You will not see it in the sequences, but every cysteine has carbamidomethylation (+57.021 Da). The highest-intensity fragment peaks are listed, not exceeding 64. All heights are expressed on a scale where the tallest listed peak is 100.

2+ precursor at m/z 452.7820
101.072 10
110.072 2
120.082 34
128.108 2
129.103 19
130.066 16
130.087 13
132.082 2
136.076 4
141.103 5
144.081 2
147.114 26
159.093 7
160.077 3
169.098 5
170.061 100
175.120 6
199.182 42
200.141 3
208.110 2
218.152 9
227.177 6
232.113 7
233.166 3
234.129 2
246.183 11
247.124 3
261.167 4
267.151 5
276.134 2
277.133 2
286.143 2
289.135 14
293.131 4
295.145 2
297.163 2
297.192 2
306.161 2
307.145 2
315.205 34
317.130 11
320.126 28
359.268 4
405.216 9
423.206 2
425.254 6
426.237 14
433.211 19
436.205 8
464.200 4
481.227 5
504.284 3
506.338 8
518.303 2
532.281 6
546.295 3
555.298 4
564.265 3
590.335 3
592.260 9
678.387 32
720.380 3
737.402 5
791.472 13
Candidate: IIGDFLVK (prob. 99%)
Modified residues: none
Chemical formula: C44H73N9O11
Calculated mass: 903.5430 Da
Precursor mass error: +7.2 ppm
Share of listed intensity explained: 42%
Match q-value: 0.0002
Residues the ladder does not order: G3-D4
Identified fragments:
120.082	Imm-F
129.103	y_1-H2O
130.087	y_1-NH3
147.114	y_1
199.182	a_2
227.177	b_2
246.183	y_2
286.143	internal IGD
320.126	internal GDF
359.268	y_3
433.211	internal IGDF
506.338	y_4
518.303	a_5
546.295	b_5
678.387	y_6
791.472	y_7

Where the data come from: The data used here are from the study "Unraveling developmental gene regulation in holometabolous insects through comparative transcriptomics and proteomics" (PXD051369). The sample was taken from Bombyx mori. Sample details: material: whole animal; time: egg, freshly laid (white); stage: egg. The digestion used trypsin. Data were collected with HCD fragmentation on Orbitrap Exploris 480.